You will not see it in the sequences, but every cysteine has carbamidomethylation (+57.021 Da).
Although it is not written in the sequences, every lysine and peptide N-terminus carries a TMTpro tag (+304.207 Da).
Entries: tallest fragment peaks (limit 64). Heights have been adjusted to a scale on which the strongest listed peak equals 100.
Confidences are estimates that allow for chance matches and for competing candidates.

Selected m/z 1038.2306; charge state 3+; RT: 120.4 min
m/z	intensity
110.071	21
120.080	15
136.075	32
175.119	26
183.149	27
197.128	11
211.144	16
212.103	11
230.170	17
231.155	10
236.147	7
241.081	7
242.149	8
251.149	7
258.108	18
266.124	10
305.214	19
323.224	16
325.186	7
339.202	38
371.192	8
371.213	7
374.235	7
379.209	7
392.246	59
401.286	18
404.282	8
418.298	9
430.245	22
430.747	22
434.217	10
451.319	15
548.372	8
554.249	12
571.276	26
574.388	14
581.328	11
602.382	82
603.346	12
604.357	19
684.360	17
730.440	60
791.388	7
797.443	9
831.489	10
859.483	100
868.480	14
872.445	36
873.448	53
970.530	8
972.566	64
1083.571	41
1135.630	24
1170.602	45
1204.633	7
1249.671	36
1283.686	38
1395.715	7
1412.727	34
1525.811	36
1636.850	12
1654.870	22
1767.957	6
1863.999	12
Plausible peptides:
1. SPLQELYNPIQLELSNTAILHQMR [0.99]
Molecular formula: C132[13C]7H227N35[15N]2O41S
Mass error: -0.4 ppm
Matched intensity: 73%
Bonds covered: 18 of 23
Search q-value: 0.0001
Organism: Mus musculus
Stretches of unproven order: P2-L3, P9-Q11, N16-T17, Q22-M23
Peak annotations:
imm. H 110.071
imm. Y 136.075
y1+ 175.119
PL-CO internal 183.149
PL internal 211.144
NP internal 212.103
LQ internal 242.149
LH internal 251.149
QE internal 258.108
HQ internal 266.124
whole tag 305.214
NPI internal 325.186
PLQ internal 339.202
LQE internal 371.192
LHQ internal 379.209
b1+ 392.246
y3+ 434.217
y4-NH3+ 554.249
y4+ 571.276
a3+ 574.388
PLQEL internal 581.328
b3+ 602.382
y5+ 684.360
b4+ 730.440
y6+ 797.443
a5+ 831.489
b5+ 859.483
y7+ 868.480
b6+ 972.566
y9+ 1083.571
b7+ 1135.630
y10+ 1170.602
b8+ 1249.671
y11+ 1283.686
y12+ 1412.727
y13+ 1525.811
y14-NH3+ 1636.850
y16+ 1863.999

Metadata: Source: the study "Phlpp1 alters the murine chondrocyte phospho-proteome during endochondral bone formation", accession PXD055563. The sample was taken from Mus musculus. Sample details: material: chondrocytes; extract: total protein (unenriched); fraction: 12. For digestion, trypsin was used. The mass spectrometer used for acquisition was Orbitrap Fusion Lumos.